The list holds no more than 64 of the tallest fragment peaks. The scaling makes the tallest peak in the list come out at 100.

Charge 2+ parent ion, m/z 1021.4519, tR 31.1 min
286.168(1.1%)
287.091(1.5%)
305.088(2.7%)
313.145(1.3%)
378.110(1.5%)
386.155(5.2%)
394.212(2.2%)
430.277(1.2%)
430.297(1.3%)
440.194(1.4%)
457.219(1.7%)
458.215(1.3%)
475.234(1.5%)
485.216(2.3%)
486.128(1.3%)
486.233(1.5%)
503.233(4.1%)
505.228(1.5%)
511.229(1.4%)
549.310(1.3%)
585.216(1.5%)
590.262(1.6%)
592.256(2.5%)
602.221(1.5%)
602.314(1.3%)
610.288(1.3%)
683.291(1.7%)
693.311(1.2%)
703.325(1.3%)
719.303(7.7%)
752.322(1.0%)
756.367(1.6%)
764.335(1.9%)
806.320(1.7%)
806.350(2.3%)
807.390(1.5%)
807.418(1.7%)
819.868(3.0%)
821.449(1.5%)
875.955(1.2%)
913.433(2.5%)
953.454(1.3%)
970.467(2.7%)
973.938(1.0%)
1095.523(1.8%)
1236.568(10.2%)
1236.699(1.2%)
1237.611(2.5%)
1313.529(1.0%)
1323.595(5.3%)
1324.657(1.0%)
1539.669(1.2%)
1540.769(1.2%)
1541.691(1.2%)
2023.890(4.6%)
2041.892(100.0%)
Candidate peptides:
#1 GC[+57.0215]SVVSESPADM[+15.9949]GFGDAAIR (confidence 0.90)
Error: +0.6 ppm
Share of listed intensity explained: 70%
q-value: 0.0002
Protein: TonB1 protein (tonB1, A0A0H3C912)
Residues: 192-211
Organism: Caulobacter vibrioides
Neutral mass: 2040.889 Da
Termini: one end was not made by the enzyme
Order taken from the database: G1-S3, P9-D11, M12-F14, G15-D16, A17-R20
Explained peaks:
430.277: y4+
602.314: y6+
953.454: y9+
1236.568: y12+
1323.595: y13+
1539.669: y15+
819.868: y16++
305.088: b3+
503.233: b5+
590.262: b6+
719.303: b7+
806.320: b8+
386.155: b4-H2O+
485.216: b5-H2O+
475.234: a5+
2041.892: prec+

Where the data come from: This sample is of Caulobacter vibrioides NA1000 origin. The sample: strain: NA1000; medium: PYE. Protein digestion was performed with trypsin. MS used: timsTOF Pro.